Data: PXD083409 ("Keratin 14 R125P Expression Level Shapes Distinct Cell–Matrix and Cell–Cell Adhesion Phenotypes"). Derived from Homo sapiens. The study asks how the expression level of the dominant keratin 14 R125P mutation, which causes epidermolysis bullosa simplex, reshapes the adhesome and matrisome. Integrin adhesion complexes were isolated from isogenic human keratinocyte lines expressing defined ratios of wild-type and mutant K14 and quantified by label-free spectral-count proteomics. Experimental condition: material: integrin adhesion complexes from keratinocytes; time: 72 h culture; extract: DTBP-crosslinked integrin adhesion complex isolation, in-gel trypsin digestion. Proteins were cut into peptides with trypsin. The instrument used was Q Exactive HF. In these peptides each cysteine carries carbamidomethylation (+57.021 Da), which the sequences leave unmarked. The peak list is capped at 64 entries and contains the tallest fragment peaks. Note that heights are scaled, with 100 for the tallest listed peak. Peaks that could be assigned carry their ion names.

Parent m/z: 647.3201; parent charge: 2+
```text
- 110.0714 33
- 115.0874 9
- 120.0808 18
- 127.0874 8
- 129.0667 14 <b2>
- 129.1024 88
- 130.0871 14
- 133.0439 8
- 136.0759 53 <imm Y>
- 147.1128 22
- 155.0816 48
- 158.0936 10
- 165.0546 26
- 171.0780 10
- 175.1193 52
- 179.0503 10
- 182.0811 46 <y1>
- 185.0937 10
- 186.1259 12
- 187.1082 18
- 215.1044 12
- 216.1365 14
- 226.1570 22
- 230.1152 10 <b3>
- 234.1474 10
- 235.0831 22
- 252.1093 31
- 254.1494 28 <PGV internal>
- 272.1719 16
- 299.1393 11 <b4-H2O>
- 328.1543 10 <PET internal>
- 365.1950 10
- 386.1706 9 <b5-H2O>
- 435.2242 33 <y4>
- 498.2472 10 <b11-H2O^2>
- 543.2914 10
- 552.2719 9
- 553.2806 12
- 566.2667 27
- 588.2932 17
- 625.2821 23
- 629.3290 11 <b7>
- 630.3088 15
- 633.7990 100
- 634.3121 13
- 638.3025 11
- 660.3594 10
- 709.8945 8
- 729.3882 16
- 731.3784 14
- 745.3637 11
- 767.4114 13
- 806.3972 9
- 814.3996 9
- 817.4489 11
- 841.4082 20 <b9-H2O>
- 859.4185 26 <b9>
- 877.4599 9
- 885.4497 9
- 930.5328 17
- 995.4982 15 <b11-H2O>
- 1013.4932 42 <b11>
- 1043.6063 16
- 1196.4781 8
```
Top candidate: GATSSKPETPGVY
Chance of being right: 0.99
PTMs: none
Elemental formula: C56H88N14O21
Calculated mass: 1292.6248 Da
Precursor mass error: +0.6 ppm
Matched intensity: 27%
Bonds covered: 6 of 12
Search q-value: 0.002
Source protein: Laminin subunit alpha-3 (LAMA3, Q16787)
Protein positions: 2506-2518
Protein's organism: Homo sapiens
Observed mass: 1292.626 Da